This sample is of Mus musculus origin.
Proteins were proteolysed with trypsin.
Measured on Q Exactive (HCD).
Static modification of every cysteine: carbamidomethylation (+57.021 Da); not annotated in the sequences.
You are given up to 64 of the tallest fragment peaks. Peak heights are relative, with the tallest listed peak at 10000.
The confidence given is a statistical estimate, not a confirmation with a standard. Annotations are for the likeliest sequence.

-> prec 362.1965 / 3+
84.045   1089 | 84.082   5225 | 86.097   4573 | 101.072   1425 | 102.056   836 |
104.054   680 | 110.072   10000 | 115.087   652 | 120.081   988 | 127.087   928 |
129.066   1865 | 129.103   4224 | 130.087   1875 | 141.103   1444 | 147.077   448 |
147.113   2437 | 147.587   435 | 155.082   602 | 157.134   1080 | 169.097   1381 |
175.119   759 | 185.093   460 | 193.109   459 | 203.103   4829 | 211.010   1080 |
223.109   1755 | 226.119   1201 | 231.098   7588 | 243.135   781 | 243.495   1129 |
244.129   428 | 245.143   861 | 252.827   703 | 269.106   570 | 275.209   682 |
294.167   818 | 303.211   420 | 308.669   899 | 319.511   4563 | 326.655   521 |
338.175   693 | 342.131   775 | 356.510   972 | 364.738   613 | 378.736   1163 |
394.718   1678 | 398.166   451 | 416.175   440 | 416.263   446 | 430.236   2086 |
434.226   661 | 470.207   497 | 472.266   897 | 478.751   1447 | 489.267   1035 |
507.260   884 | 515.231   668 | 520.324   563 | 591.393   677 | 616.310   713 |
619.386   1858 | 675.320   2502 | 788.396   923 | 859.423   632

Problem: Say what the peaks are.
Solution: [(147.113, "y1 +K"), (303.211, "y2 +R"), (245.143, "y4^2+ +GE"), (338.175, "y6^2+ +GE"), (394.718, "y7^2+ +L"), (430.236, "y8^2+ +A"), (319.511, "y9^3+ +P"), (129.066, "b2 +AG"), (226.119, "b3 +P"), (129.103, "y1-H2O"), (130.087, "y1-NH3"), (101.072, "a2"), (84.045, "Imm-E-H2O"), (84.082, "Imm-K-NH3"), (86.097, "Imm-L/I"), (102.056, "Imm-E")]

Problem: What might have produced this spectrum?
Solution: AGPALGEGERK (0.99)